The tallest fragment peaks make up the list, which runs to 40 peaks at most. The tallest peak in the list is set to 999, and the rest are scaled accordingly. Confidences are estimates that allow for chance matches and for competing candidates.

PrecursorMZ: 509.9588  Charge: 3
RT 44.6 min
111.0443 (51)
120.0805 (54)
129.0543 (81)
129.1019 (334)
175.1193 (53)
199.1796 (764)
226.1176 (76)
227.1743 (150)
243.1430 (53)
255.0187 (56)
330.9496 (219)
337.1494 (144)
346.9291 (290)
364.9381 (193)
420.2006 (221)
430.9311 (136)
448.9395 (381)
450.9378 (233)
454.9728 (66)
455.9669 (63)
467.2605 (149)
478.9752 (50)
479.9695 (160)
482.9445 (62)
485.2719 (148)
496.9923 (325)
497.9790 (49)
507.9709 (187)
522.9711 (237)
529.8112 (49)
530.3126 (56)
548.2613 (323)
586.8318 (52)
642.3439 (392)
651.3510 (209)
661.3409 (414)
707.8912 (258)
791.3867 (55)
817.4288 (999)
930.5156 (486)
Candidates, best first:
1. LLENKIGVLQNMR, 99%
Elemental formula: C66H118N20O19S
Theoretical neutral mass: 1526.8603 Da
Precursor error: -3.7 ppm
Neutral mass: 1526.855 Da
Order not fixed by the main ion series: G7-V8, N11-M12
Labelled peaks:
175.1193	y1
199.1796	a2
227.1743	b2
243.1430	internal NK
420.2006	y3
485.2719	internal LENK
529.8112	y9^2
530.3126	y9^2 13C
548.2613	y4
586.8318	y10^2
642.3439	y11-H2O^2
651.3510	y11^2
661.3409	y5
707.8912	y12^2
817.4288	y7
930.5156	y8

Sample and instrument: Derived from Homo sapiens. The proteins underwent trypsin digestion. These are HCD spectra.